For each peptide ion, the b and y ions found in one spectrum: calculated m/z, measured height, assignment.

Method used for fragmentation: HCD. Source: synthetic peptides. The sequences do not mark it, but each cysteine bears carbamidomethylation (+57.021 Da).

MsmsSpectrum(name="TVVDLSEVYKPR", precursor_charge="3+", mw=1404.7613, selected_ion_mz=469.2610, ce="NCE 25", peakList=[(201.123, 0.19, "b2"), (272.172, 0.03, "y2"), (300.192, 0.01, "b3"), (400.267, 0.02, "y3"), (439.740, 0.04, "y7^2"), (496.282, 0.12, "y8^2"), (553.796, 0.21, "y9^2"), (563.330, 0.06, "y4"), (603.330, 1.00, "y10^2"), (652.864, 0.03, "y11^2"), (662.398, 0.04, "y5"), (791.441, 0.03, "y6"), (878.473, 0.05, "y7"), (991.557, 0.01, "y8")])

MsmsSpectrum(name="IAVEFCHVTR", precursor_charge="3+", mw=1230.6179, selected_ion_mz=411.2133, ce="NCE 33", peakList=[(175.119, 0.43, "y1"), (185.128, 0.40, "b2"), (256.651, 0.22, "y4^2"), (276.167, 0.37, "y2"), (336.666, 0.27, "y5^2"), (375.235, 0.42, "y3"), (410.200, 0.47, "y6^2"), (413.239, 0.01, "b4"), (474.721, 0.29, "y7^2"), (512.294, 0.78, "y4"), (524.256, 0.27, "y8^2"), (559.774, 0.13, "y9^2"), (672.325, 0.79, "y5"), (819.393, 1.00, "y6"), (948.436, 0.91, "y7"), (1047.504, 0.04, "y8")])

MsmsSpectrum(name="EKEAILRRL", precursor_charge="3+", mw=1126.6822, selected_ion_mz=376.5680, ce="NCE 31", peakList=[(279.198, 0.08, "y4^2"), (288.203, 0.04, "y2"), (335.740, 0.07, "y5^2"), (371.258, 0.44, "y6^2"), (435.780, 1.00, "y7^2"), (498.801, 0.03, "b8^2"), (499.827, 0.17, "y8^2")])

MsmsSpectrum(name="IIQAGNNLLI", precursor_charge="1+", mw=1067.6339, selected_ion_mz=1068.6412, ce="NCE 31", peakList=[(227.175, 0.32, "b2"), (245.186, 0.04, "y2"), (355.234, 0.90, "b3"), (426.271, 0.30, "b4"), (483.293, 0.11, "b5"), (597.336, 0.22, "b6"), (711.378, 0.85, "b7"), (714.414, 0.08, "y7"), (824.462, 1.00, "b8"), (842.473, 0.05, "y8"), (937.547, 0.06, "b9")])

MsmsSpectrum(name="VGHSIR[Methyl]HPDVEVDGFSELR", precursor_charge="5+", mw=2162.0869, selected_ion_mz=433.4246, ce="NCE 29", peakList=[(175.119, 0.18, "y1"), (252.642, 0.07, "y4^2"), (288.203, 0.53, "y2"), (294.156, 0.07, "b3"), (326.177, 0.01, "y5^2"), (338.514, 0.08, "b9^3"), (371.537, 0.03, "b10^3"), (381.188, 0.01, "b4"), (401.228, 0.08, "b7^2"), (414.551, 0.11, "b11^3"), (417.246, 0.27, "y3"), (447.574, 0.01, "b12^3"), (485.916, 0.03, "b13^3"), (494.272, 0.03, "b5"), (504.278, 0.83, "y4"), (507.267, 0.52, "b9^2"), (556.802, 0.26, "b10^2"), (621.323, 1.00, "b11^2"), (651.346, 0.04, "y5"), (664.389, 0.04, "b6"), (670.857, 0.12, "b12^2"), (708.367, 0.03, "y6"), (728.371, 0.08, "b13^2"), (756.881, 0.10, "b14^2"), (801.448, 0.11, "b7")])

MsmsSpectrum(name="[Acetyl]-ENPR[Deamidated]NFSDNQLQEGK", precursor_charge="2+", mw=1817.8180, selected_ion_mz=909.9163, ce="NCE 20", peakList=[(147.113, 0.02, "y1"), (204.134, 0.15, "y2"), (286.103, 0.02, "b2"), (333.177, 0.18, "y3"), (383.156, 0.02, "b3"), (461.235, 0.14, "y4"), (540.241, 0.02, "b4"), (574.320, 0.08, "y5"), (654.284, 0.04, "b5"), (767.368, 1.00, "y13^2"), (801.353, 0.15, "b6"), (824.390, 0.26, "y14^2"), (931.448, 0.07, "y8"), (1018.480, 0.26, "y9"), (1165.548, 0.14, "y10"), (1245.513, 0.07, "b10"), (1279.591, 0.14, "y11"), (1358.597, 0.07, "b11")])